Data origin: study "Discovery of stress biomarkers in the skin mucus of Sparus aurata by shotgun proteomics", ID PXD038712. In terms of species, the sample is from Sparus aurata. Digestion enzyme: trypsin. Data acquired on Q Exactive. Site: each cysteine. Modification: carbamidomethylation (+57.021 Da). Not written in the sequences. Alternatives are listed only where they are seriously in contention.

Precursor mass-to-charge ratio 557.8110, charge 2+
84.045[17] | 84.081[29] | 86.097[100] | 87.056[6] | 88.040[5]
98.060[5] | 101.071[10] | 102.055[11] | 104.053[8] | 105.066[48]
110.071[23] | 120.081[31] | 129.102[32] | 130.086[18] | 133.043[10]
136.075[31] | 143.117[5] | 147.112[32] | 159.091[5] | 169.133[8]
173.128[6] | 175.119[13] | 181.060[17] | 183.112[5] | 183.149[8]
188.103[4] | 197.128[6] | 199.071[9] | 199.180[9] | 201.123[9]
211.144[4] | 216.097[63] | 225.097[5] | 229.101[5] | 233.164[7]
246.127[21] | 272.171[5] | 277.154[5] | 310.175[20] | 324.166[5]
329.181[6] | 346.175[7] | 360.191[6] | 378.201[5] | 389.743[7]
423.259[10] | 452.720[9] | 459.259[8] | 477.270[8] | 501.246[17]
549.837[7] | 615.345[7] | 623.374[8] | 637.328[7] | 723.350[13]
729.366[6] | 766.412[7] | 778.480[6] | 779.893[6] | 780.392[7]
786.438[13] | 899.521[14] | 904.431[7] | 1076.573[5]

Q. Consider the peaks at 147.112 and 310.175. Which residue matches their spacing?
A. Here the gap is 163.063, a match for tyrosine (Y) with its residue mass of 163.063.

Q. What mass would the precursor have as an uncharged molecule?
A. (m/z − 1.00728) × 2 = 1113.607 Da.

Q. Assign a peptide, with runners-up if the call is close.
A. SQLYTVIYK
Confidence in the match: secure, 99%

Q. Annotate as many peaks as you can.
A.
147.112 y1
310.175 y2
423.259 y3
623.374 y5
786.438 y6
899.521 y7
216.097 b2
329.181 b3
129.102 y1-H2O
130.086 y1-NH3
199.071 b2-NH3
188.103 a2
360.191 internal LYT-H2O
378.201 internal LYT
477.270 internal LYTV
84.045 Q-NH3 immonium
84.081 K-NH3 immonium
86.097 L/I immonium
101.071 Q immonium
136.075 Y immonium

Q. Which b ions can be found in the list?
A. b2 and b3.

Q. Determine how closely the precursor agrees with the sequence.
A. Against the calculated m/z of 557.8108, the error is +0.4 ppm.